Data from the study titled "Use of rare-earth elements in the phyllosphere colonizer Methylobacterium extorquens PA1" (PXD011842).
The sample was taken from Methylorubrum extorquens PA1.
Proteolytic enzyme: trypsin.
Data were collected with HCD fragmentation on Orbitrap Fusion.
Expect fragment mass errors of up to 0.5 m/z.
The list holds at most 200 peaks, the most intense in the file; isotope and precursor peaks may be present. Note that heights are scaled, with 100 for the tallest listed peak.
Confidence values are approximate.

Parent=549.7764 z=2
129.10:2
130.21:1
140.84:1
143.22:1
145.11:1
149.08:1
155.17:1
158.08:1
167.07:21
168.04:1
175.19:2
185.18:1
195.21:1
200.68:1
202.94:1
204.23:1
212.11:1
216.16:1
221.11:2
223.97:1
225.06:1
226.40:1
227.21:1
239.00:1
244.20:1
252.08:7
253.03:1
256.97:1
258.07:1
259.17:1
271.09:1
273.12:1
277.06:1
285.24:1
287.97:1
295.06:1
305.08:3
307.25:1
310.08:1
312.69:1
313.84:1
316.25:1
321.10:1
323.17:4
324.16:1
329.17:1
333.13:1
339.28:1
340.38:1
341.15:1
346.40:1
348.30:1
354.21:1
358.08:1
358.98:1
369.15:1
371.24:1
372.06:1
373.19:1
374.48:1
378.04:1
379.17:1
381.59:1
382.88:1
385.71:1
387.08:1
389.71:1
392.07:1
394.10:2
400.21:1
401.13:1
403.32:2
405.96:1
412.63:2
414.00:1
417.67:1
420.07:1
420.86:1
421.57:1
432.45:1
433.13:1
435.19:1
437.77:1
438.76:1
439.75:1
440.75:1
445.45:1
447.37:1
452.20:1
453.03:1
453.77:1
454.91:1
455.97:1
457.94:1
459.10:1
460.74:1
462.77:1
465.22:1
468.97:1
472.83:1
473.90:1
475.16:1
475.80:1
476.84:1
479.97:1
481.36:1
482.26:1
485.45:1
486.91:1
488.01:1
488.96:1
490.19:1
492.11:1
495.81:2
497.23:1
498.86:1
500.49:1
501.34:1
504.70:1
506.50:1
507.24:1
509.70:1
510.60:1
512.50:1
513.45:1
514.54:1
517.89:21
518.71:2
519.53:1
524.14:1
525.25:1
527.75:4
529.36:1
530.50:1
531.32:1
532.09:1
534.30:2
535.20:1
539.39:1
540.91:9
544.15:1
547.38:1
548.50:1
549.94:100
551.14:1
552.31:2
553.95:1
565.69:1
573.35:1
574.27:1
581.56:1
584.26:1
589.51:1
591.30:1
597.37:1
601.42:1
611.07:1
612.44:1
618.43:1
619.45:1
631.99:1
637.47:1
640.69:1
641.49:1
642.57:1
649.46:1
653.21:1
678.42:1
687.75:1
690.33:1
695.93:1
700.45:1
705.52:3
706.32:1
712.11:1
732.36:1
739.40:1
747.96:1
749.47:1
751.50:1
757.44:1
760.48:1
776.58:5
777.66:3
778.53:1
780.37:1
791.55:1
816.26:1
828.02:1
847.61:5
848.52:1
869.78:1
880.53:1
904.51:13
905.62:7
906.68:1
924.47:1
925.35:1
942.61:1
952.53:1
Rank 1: [Carbamidomethyl]-HGAASAPQFR
Assignment confidence: highly likely
Runners-up: none in contention
Mods: carbamidomethylation on the N-terminus
Theoretical neutral mass: 1097.5366 Da
Backbone bonds with an ion: 8 of 9
Protein match: Large ribosomal subunit protein uL4 (rplD, A9W4Q2)
Measured neutral mass: 1097.538 Da
Residues whose order the peaks leave open: Q8-F9
Peak annotations: 175.19 (y1), 547.38 (y4), 618.43 (y5), 705.52 (y6), 776.58 (y7), 847.61 (y8), 904.51 (y9), 195.21 (b1), 252.08 (b2), 323.17 (b3), 394.10 (b4), 481.36 (b5), 552.31 (b6), 649.46 (b7), 924.47 (b9), 534.30 (b6-H2O), 167.07 (a1), 540.91 (precursor-H2O++), 482.26 (b5 isotope), 535.20 (b6-H2O isotope), 548.50 (y4 isotope), 619.45 (y5 isotope), 848.52 (y8 isotope), 905.62 (y9 isotope)